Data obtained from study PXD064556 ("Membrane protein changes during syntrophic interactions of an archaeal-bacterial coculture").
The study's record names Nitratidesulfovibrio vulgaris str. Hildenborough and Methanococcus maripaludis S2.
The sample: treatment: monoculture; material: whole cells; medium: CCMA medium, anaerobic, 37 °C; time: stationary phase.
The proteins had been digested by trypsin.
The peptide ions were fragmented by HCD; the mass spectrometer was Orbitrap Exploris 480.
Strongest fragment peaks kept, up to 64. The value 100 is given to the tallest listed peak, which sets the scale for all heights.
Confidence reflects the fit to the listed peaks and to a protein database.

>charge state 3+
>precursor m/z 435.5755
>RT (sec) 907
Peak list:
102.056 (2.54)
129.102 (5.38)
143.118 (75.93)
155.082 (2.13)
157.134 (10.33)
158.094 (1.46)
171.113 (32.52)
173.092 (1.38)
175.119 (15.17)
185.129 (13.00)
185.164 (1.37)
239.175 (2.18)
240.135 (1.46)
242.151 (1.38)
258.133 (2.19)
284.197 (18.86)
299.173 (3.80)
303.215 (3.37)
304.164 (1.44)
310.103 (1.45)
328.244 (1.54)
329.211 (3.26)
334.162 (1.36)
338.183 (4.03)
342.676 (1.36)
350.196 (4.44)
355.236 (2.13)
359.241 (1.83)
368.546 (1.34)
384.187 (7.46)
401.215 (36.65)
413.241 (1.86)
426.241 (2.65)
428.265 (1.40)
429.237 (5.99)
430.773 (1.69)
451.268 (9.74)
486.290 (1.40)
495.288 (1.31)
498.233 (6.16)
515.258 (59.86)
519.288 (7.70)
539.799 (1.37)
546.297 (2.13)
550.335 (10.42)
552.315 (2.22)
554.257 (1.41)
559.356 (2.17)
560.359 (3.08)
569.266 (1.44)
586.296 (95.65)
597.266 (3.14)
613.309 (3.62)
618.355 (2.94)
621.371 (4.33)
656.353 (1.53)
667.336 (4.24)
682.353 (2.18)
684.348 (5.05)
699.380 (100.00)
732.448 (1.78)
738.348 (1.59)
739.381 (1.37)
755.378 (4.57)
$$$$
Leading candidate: NVRENAAVLYR (confidence 0.90)
Mods: none
Chemical formula: C56H93N19O17
Precursor mass error: +3.8 ppm
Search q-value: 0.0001
From protein: Transcription initiation factor IIB (tfb, Q6M176)
Organism: Methanococcus maripaludis
Observed mass: 1303.705 Da
Residues the ladder does not order: N1-V2, R3-N5
What each peak is:
175.12 → y1
338.18 → y2
451.27 → y3
550.34 → y4
621.37 → y5
546.30 → y9²⁺
613.31 → b5
684.35 → b6
342.68 → b6²⁺
755.38 → b7
158.09 → y1-NH3
334.16 → b6-NH3²⁺
738.35 → b7-NH3
656.35 → a6
102.06 → Imm-E
Probably mixed in: GILANPER (2+), giving b2 171.11, b3 284.20, y2 304.16, b4 355.24, y3 401.22, y4 515.26, y5 586.30, y6 699.38